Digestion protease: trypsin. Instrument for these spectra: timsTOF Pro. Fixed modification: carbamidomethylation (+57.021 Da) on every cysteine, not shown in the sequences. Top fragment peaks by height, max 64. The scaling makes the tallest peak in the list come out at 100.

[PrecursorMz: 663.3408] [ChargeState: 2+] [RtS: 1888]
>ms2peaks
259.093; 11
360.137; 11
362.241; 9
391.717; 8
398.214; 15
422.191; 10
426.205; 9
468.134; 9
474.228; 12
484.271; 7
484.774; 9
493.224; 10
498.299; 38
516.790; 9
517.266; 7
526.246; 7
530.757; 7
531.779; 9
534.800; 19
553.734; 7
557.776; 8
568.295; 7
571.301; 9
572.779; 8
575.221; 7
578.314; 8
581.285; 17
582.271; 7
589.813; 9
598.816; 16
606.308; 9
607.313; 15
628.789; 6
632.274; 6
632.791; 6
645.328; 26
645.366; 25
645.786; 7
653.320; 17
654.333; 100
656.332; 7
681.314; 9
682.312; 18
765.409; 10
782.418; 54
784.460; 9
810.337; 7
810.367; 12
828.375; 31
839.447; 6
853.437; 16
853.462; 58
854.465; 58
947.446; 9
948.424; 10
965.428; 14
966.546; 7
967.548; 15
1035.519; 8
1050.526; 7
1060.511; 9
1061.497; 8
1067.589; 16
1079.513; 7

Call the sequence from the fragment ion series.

For precursor m/z 663.3408 and charge 2+: neutral mass 1324.667 Da.

y ions, from the C-terminus, starting at water plus a proton (19.018):
y? 498.299: +479.281 = residues left unassigned
y? 645.366: +147.067 = F
y? 782.418: +137.052 = H
y? 853.462: +71.044 = A
y? 966.546: +113.084 = L/I
y? 1067.589: +101.043 = T
Remainder from the last y ion to MH+: 258.09 = a mass that would fit E + E

The b ions, taken from the N-terminus, build up from a proton (1.007):
b2 259.093: +258.086 = a mass that would fit E + E
b3 360.137: +101.044 = T
b? 681.314: +321.177 = residues left unassigned
b? 828.375: +147.061 = F
b? 965.428: +137.053 = H
What is left from the last b ion to MH+ less water: 342.24 = residues left unassigned

Sequence with mass gaps: [gap 258.086]TLAHFH[gap 342.24]. Read L as L or I.

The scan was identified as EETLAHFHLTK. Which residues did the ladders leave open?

The gap of 258.086 is EE, calculated 258.085.
The gap of 342.24 is LTK, calculated 342.227.
Whole peptide: calculated 1324.678 Da, measured 1324.667.

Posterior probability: 99%
Fragment matches:
498.299 → y4
645.366 → y5
782.418 → y6
391.717 → y6(2+)
853.462 → y7
966.546 → y8
1067.589 → y9
598.816 → y10(2+)
259.093 → b2
360.137 → b3
681.314 → b6
828.375 → b7
965.428 → b8
765.409 → y6-NH3
589.813 → y10-H2O(2+)
526.246 → b5-H2O
810.367 → b7-H2O
1060.511 → b9-H2O
530.757 → b9-H2O(2+)
581.285 → b10-H2O(2+)
653.320 → a6
654.333 → parent-H2O(2+)
398.214 → internal FHL
422.191 → internal HFH
493.224 → internal AHFH
854.465 → y7+i